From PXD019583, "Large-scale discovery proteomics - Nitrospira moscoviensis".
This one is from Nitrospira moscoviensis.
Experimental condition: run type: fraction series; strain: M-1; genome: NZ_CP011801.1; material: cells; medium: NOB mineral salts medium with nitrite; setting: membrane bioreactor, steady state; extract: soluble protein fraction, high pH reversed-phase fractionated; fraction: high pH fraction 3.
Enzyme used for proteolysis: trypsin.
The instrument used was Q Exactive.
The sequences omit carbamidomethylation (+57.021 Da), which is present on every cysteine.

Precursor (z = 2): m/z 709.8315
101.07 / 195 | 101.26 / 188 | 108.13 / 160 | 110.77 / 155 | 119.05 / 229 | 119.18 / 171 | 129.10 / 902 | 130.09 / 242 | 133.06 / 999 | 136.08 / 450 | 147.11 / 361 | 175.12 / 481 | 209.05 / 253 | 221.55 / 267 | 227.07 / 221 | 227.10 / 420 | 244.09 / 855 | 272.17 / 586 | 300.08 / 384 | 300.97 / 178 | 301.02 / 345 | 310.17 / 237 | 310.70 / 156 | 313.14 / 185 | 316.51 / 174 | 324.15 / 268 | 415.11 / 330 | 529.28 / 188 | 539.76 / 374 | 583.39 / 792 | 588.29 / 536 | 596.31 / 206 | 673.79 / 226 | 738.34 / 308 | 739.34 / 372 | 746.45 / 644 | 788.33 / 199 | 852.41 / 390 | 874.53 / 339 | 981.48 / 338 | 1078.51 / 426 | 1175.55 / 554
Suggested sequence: DQPPELWDQYK
How sure: 99%
Also possible: none found
Mods: none
Calculated monoisotopic mass: 1417.6514 Da
Precursor error: -2.1 ppm
Share of listed intensity explained: 40%
Bond coverage: 6 of 10
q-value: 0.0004
Ion assignments:
101.07 / 195 (imm Q) | 101.26 / 188 (?) | 108.13 / 160 (?) | 110.77 / 155 (?) | 119.05 / 229 (?) | 119.18 / 171 (?) | 129.10 / 902 (y1-H2O) | 130.09 / 242 (y1-NH3) | 133.06 / 999 (?) | 136.08 / 450 (imm Y) | 147.11 / 361 (y1) | 175.12 / 481 (?) | 209.05 / 253 (?) | 221.55 / 267 (?) | 227.07 / 221 (b2-NH3) | 227.10 / 420 (?) | 244.09 / 855 (b2) | 272.17 / 586 (?) | 300.08 / 384 (?) | 300.97 / 178 (?) | 301.02 / 345 (?) | 310.17 / 237 (y2) | 310.70 / 156 (?) | 313.14 / 185 (?) | 316.51 / 174 (?) | 324.15 / 268 (internal-PPE) | 415.11 / 330 (?) | 529.28 / 188 (?) | 539.76 / 374 (y8^2+) | 583.39 / 792 (?) | 588.29 / 536 (y9^2+) | 596.31 / 206 (?) | 673.79 / 226 (?) | 738.34 / 308 (internal-PPELWD) | 739.34 / 372 (y5) | 746.45 / 644 (?) | 788.33 / 199 (?) | 852.41 / 390 (y6) | 874.53 / 339 (?) | 981.48 / 338 (?) | 1078.51 / 426 (y8) | 1175.55 / 554 (?)